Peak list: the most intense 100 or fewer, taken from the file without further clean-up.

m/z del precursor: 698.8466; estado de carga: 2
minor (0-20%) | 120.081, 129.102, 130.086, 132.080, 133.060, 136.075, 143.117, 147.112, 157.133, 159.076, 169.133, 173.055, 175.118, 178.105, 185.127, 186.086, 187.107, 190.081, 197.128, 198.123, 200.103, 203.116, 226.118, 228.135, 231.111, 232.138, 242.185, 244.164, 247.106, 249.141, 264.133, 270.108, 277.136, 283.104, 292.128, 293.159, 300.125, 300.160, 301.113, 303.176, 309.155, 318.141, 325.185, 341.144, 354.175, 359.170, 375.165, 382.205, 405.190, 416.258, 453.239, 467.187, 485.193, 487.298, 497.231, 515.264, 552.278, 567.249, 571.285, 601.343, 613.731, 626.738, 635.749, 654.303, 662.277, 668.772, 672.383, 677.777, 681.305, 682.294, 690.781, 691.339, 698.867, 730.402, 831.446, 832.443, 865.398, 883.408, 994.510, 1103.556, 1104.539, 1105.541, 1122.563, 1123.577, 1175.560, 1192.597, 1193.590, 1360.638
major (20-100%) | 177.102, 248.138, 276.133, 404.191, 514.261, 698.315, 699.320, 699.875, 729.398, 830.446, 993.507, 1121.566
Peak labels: y1 (175.118) | y2 (232.138) | y3 (303.176) | y4 (416.258) | y5 (487.298) | y6 (601.343) | y7 (672.383) | y8 (729.398) | y9 (830.446) | y10 (993.507) | y11 (1121.566) | y12 (1192.597) | b2 (276.133) | b3 (404.191) | b4 (567.249) | y11-H2O (1103.556) | y11-NH3 (1104.539) | y11-H2O++ (552.278) | y12-NH3 (1175.560) | a1 (177.102) | a2 (248.138) | internal AI-CO (157.133) | internal TG (159.076) | internal AI (185.127) | internal AN (186.086) | internal AQ (200.103) | internal QY-CO (264.133) | internal QY (292.128) | immonium F (120.081) | immonium Y (136.075) | a1 isotope (178.105) | a2 isotope (249.141) | b2 isotope (277.136) | y8 isotope (730.402) | y9 isotope (831.446) | y9 2nd isotope (832.443) | y10 isotope (994.510) | y11-NH3 isotope (1105.541) | y11 isotope (1122.563) | y11 2nd isotope (1123.577)
Top hit: [Carbamidomethyl]-FAQYTGANAIAGR
Reliability: likely, 80%
Runners-up: other, unlikely, 20%

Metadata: The sample analysed here came from Arabidopsis thaliana. Conditions of this sample: material: anthers; time: flower stage 12-15; extract: immunoprecipitate. Cleavage enzyme: trypsin. Which instrument and fragmentation? LTQ and HCD.